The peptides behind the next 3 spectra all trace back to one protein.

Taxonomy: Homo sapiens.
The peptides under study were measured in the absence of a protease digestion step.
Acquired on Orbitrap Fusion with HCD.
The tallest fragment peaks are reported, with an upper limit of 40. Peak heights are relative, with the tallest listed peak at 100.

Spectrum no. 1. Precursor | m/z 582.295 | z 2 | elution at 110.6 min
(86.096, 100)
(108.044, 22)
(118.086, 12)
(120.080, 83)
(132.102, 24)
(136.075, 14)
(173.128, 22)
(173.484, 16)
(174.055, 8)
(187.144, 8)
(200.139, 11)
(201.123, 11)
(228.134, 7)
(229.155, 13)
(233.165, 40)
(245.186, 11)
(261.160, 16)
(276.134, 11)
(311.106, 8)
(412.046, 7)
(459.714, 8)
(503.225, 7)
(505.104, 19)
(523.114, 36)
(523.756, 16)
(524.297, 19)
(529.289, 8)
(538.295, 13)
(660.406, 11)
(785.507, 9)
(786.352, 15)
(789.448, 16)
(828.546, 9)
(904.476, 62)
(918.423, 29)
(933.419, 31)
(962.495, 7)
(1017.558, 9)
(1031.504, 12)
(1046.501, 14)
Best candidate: SLFQYM[+15.9949]FLV, 99%
Fragment ions:
(86.096, 100) = immonium L/I
(108.044, 22) = ?
(118.086, 12) = y1
(120.080, 83) = immonium F
(132.102, 24) = ?
(136.075, 14) = immonium Y
(173.128, 22) = a2
(173.484, 16) = ?
(174.055, 8) = ?
(187.144, 8) = ?
(200.139, 11) = ?
(201.123, 11) = b2
(228.134, 7) = ?
(229.155, 13) = ?
(233.165, 40) = ?
(245.186, 11) = ?
(261.160, 16) = ?
(276.134, 11) = ?
(311.106, 8) = ?
(412.046, 7) = ?
(459.714, 8) = ?
(503.225, 7) = ?
(505.104, 19) = ?
(523.114, 36) = ?
(523.756, 16) = ?
(524.297, 19) = ?
(529.289, 8) = ?
(538.295, 13) = ?
(660.406, 11) = ?
(785.507, 9) = ?
(786.352, 15) = b6
(789.448, 16) = ?
(828.546, 9) = ?
(904.476, 62) = ?
(918.423, 29) = ?
(933.419, 31) = b7
(962.495, 7) = ?
(1017.558, 9) = ?
(1031.504, 12) = ?
(1046.501, 14) = b8
Likely also present: FLDETLRSLA [z=2] - b2 261.160, y6 660.406, y7 789.448, y8 904.476, b8 962.495, y9 1017.558

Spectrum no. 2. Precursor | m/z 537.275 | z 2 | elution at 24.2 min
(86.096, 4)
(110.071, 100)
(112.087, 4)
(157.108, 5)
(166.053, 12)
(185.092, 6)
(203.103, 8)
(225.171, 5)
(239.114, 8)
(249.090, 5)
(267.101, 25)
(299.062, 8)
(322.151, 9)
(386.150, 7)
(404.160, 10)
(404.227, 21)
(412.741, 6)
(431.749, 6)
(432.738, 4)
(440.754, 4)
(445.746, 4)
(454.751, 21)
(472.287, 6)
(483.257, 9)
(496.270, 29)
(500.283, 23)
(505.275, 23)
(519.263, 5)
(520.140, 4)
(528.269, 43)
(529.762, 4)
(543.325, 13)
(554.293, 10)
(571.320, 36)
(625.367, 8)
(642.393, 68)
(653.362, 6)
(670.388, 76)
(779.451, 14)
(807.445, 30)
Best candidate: RLTEAVHTM[+15.9949], 99%
Fragment ions:
(86.096, 4) = immonium L/I
(110.071, 100) = immonium H
(112.087, 4) = immonium R-NH3
(157.108, 5) = ?
(166.053, 12) = y1
(185.092, 6) = ?
(203.103, 8) = y2-CH4SO
(225.171, 5) = ?
(239.114, 8) = HT internal
(249.090, 5) = y2-H2O
(267.101, 25) = y2
(299.062, 8) = ?
(322.151, 9) = ?
(386.150, 7) = y3-H2O
(404.160, 10) = y3
(404.227, 21) = b7++
(412.741, 6) = ?
(431.749, 6) = ?
(432.738, 4) = ?
(440.754, 4) = ?
(445.746, 4) = b8-H2O++
(454.751, 21) = b8++
(472.287, 6) = a4
(483.257, 9) = b4-NH3
(496.270, 29) = ?
(500.283, 23) = b4
(505.275, 23) = parent-CH4SO++
(519.263, 5) = ?
(520.140, 4) = ?
(528.269, 43) = parent-H2O++
(529.762, 4) = ?
(543.325, 13) = a5
(554.293, 10) = b5-NH3
(571.320, 36) = b5
(625.367, 8) = ?
(642.393, 68) = a6
(653.362, 6) = b6-NH3
(670.388, 76) = b6
(779.451, 14) = a7
(807.445, 30) = b7

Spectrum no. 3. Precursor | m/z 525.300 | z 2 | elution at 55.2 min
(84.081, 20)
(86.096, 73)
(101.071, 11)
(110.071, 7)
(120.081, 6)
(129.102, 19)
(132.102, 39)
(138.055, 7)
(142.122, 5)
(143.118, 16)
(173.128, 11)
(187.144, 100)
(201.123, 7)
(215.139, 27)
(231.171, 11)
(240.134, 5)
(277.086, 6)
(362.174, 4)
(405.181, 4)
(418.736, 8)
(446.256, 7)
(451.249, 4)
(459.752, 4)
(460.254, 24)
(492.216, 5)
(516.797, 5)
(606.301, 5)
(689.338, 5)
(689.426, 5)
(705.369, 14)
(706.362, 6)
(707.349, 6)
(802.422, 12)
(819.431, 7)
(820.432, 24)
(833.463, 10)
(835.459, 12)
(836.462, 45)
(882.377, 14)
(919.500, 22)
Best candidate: TIM[+15.9949]EKSLVL, 99%
Fragment ions:
(84.081, 20) = immonium K-NH3
(86.096, 73) = immonium L/I
(101.071, 11) = ?
(110.071, 7) = ?
(120.081, 6) = ?
(129.102, 19) = ?
(132.102, 39) = y1
(138.055, 7) = ?
(142.122, 5) = ?
(143.118, 16) = ?
(173.128, 11) = SL-CO internal
(187.144, 100) = a2
(201.123, 7) = SL internal
(215.139, 27) = b2
(231.171, 11) = y2
(240.134, 5) = ?
(277.086, 6) = M[+15.9949]E internal
(362.174, 4) = b3
(405.181, 4) = M[+15.9949]EK internal
(418.736, 8) = ?
(446.256, 7) = ?
(451.249, 4) = ?
(459.752, 4) = b8++
(460.254, 24) = ?
(492.216, 5) = M[+15.9949]EKS internal
(516.797, 5) = ?
(606.301, 5) = ?
(689.338, 5) = ?
(689.426, 5) = ?
(705.369, 14) = ?
(706.362, 6) = ?
(707.349, 6) = ?
(802.422, 12) = ?
(819.431, 7) = b7
(820.432, 24) = ?
(833.463, 10) = ?
(835.459, 12) = y7
(836.462, 45) = ?
(882.377, 14) = ?
(919.500, 22) = ?

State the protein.
Dermatan-sulfate epimerase (DSE, Q9UL01).

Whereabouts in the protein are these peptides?
RLTEAVHTM (70-78), TIMEKSLVL (238-246), SLFQYMFLV (268-276).

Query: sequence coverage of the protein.
Sequence coverage: 27/958 residues, 3%.